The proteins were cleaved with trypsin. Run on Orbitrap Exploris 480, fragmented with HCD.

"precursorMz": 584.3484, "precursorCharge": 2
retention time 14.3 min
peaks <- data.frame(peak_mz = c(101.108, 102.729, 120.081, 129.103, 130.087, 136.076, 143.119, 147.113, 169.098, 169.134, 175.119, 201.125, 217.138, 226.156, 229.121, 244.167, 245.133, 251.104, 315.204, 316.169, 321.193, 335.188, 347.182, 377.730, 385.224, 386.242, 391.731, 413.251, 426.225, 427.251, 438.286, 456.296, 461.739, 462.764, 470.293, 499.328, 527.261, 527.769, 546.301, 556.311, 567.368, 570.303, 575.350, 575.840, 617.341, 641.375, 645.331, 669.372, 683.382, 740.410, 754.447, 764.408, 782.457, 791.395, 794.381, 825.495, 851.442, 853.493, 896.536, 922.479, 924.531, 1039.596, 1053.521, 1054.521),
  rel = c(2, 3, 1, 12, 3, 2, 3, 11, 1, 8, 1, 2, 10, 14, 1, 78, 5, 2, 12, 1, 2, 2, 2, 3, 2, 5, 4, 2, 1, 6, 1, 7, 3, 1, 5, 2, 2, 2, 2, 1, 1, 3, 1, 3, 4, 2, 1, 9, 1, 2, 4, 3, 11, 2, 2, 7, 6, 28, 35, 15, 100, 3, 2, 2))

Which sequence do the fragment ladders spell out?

The precursor's neutral mass is 1166.682 Da, given m/z 584.3484 and charge 2+.

Take water plus a proton (19.018) as the start and read the y series from the C-terminus:
y1 147.113: +128.095 = K
y2 244.167: +97.054 = P
y3 315.204: +71.037 = A
y4 386.242: +71.038 = A
y5 499.328: +113.086 = L/I
Taking the last y ion from MH+ leaves 668.36 = a gap of unknown composition

Starting from a proton (1.007), the b series reads from the N-terminus:
b2 229.121: +228.114 = a gap consistent with D + L/I, or E + V
b3 385.224: +156.103 = R
b5 570.303: +185.079 = a gap consistent with A + N, or G + Q
b6 669.372: +99.069 = V
b7 782.457: +113.085 = L/I
b8 853.493: +71.036 = A
b9 924.531: +71.038 = A
Step from the final b ion to the whole peptide (MH+ - H2O): 225.15 = a gap consistent with K + P

These singly charged ions give only part of the sequence: [228.114 Da]R[185.079 Da]VLAAPK. I and L are not distinguished.

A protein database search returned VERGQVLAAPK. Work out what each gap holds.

The gap of 228.114 is VE, calculated 228.111.
The gap of 185.079 is GQ, calculated 185.080.
Calculated mass 1166.677 Da; observed 1166.682 Da.

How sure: 99%
Explained peaks:
mz,ion
924.53,b(9)
244.17,y(2)
896.54,a(9)
853.49,b(8)
226.16,y(2)-H2O
129.10,y(1)-H2O
315.20,y(3)
782.46,b(7)
147.11,y(1)
669.37,b(6)
825.50,a(8)
427.25,b(8)++
386.24,y(4)
470.29,y(9)++
391.73,b(7)++
575.84,prec-NH3++
130.09,y(1)-NH3
570.30,b(5)
499.33,y(5)
201.13,a(2)
641.38,a(6)
335.19,b(6)++
101.11,Imm-K
385.22,b(3)
169.10,internal AP
462.76,b(9)++
229.12,b(2)